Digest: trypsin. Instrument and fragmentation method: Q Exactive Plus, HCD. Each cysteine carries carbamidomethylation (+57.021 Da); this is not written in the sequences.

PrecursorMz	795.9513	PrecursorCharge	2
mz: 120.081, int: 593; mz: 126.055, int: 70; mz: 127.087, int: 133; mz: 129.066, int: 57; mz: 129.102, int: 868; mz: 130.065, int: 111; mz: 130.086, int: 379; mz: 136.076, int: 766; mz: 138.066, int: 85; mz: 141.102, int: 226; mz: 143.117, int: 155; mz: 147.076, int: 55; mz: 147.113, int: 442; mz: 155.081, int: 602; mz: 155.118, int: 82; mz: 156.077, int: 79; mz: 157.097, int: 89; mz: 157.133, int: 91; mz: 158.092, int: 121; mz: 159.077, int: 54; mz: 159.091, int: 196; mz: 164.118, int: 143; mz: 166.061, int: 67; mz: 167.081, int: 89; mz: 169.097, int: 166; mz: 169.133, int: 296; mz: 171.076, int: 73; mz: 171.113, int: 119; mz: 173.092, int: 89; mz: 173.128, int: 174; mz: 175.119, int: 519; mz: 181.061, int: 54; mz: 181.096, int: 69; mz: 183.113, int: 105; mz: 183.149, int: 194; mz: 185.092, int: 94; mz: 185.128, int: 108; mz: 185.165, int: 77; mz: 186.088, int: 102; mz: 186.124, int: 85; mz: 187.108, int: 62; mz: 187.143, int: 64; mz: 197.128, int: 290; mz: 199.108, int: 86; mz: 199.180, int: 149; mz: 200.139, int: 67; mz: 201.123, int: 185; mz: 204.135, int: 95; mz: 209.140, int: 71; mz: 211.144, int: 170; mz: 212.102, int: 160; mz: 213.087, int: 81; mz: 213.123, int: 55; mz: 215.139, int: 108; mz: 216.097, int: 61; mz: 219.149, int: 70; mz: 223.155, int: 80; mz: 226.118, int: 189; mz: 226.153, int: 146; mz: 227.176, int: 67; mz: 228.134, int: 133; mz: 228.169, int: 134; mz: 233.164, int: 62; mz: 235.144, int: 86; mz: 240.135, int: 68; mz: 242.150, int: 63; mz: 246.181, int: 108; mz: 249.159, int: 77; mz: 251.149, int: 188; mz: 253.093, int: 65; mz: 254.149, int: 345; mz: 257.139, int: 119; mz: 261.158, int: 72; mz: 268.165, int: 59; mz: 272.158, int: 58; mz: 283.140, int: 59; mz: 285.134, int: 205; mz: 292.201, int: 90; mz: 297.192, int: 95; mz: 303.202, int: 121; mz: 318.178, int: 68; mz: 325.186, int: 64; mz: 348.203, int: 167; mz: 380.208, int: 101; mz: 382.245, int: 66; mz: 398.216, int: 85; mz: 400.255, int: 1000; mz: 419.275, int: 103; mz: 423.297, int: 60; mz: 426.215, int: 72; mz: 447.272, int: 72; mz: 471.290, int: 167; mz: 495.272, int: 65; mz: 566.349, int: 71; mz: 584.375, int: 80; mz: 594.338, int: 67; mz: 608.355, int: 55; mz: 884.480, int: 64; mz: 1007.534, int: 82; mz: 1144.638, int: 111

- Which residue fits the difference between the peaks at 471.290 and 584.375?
  The residue matching the gap of 113.085 is leucine or isoleucine (L/I), residue mass 113.084.

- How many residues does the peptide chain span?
  Its length is 15 residues.

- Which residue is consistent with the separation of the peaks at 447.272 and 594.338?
  The spacing of 147.066 matches phenylalanine (F), whose residue mass is 147.068.

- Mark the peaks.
  147.113: y1
246.181: y2
303.202: y3
400.255: y4
471.290: y5
584.375: y6
884.480: y9
1144.638: y11
197.128: b2
447.272: b4
594.338: b5
1007.534: b9
129.102: y1-18
130.086: y1-17
228.169: y2-18
382.245: y4-18
292.201: b3-18
169.133: a2
419.275: a4
226.118: internal APG
254.149: internal PGV
325.186: internal APGV
348.203: internal PLH
398.216: internal LHF
495.272: internal PLHF
608.355: internal PLHFI
120.081: F immonium

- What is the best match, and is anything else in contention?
  1. VPLHFINADIAPGVK (99%)

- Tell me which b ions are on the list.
  b2, b4, b5 and b9.